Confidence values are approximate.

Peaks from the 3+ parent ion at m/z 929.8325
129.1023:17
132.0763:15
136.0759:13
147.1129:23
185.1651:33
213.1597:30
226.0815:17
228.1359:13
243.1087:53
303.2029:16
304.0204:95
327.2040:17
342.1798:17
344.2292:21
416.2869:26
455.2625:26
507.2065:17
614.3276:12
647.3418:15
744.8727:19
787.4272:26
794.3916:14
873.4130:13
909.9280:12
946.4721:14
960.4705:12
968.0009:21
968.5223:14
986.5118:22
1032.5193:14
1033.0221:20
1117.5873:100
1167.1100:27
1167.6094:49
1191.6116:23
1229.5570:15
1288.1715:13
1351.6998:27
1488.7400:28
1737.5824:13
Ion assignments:
147.1129: y1
303.2029: y3
416.2869: y4
787.4272: y8
986.5118: y10
1351.6998: y13
1488.7400: y14
744.8727: y14 2+
968.0009: y18 2+
1032.5193: y19 2+
1117.5873: y21 2+
1167.1100: y22 2+
1288.1715: y24 2+
213.1597: b2
327.2040: b3
455.2625: b4
129.1023: y1-H2O
968.5223: y10-H2O
185.1651: a2
228.1359: internal LN
243.1087: internal NQ
342.1798: internal NQV
1033.0221: y19 2+ 13C
1167.6094: y22 2+ 13C
Peptide matches: {"VLNQVGLETFVVHHEVAQGQGEIGVK": "99%"}
Mods: none
Elemental formula: C124H199N35O38
Matched intensity: 67%
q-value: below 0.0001
Protein's organism: Helicobacter cinaedi
Residues whose order the peaks leave open: V1-L2, G6-L7, T9-V12, H14-V16, A17-Q18, G19-E22, G24-V25

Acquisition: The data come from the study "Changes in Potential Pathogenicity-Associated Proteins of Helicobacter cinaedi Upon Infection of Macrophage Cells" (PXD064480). The sample under study is from Helicobacter cinaedi CCUG 18818 = ATCC BAA-847. Proteome of Helicobacter cinaedi strain BAA-847 was profiled under standard culture conditions and after 24 h infection of M1-type macrophages derived from donor blood, to find proteins linked to pathogenicity and foam cell formation. Sample conditions: strain: ATCC BAA-847. Enzymatic digestion was performed using trypsin. MS/MS acquired on Q Exactive HF.